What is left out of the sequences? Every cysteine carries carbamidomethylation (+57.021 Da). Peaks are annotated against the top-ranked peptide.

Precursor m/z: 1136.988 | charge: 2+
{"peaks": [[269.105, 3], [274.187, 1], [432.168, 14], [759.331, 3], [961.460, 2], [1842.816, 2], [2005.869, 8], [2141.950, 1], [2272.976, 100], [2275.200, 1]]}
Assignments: [(274.187, "y2 +VR"), (961.460, "y9"), (2141.950, "y18"), (269.105, "b2 +MH"), (432.168, "b3 +Y"), (759.331, "b6 +PMV"), (2272.976, "precursor")]
Rank 1: MHYPMVEYCTPTTSGEDVR
Estimated probability: 90%
PTMs: only the fixed ones; Calculated mass: 2271.9599 Da; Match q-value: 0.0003; From protein: Dystrophin (DMD, P11532); Organism: Homo sapiens; Precursor neutral mass: 2271.961 Da; Order not fixed by the main ion series: P4-V6, E7-T10, P11-D17, V18-R19

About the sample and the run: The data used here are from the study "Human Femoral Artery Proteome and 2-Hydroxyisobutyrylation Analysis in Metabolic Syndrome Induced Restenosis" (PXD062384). The sample was obtained from Homo sapiens. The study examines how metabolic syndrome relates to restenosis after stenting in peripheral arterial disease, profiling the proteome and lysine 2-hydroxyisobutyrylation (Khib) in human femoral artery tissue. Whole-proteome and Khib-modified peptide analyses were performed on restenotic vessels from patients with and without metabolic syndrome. Proteolysis was carried out with trypsin. The mass spectrometer used for acquisition was timsTOF Pro. Multiply charged fragments may be listed at their singly charged m/z, since the data were charge-deconvoluted.